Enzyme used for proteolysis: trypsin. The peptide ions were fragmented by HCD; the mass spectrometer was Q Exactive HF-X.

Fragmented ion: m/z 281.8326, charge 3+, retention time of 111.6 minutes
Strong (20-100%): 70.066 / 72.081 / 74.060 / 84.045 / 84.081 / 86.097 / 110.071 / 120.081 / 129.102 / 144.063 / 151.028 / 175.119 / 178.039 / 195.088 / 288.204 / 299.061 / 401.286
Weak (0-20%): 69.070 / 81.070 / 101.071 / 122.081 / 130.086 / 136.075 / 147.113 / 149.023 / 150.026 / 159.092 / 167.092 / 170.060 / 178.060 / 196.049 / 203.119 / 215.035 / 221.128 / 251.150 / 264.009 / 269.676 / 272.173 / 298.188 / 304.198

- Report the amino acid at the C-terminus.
  Arginine, written R.

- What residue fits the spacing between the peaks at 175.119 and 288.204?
  Difference 113.085, in line with leucine or isoleucine (L/I) (residue mass 113.084).

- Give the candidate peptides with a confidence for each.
  TFGHLLR, probability 99%

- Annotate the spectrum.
  a1+ 74.060; Imm-L/I 86.097; Imm-F 120.081; Imm-H 110.071; y3+ 401.286; int GH 195.088; y1+ 175.119; y2+ 288.204; a2+ 221.128; y4++ 269.676; int GH-CO 167.092; y5++ 298.188; int HL 251.150

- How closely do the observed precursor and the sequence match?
  Against the calculated m/z of 281.8327, the error is -0.4 ppm.

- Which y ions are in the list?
  y1, y2, y3, y4 and y5.

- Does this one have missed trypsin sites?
  Zero.

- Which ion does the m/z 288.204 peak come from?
  The identity of the m/z 288.204 peak is y2+: the last 2 residues (LR), charge 1+.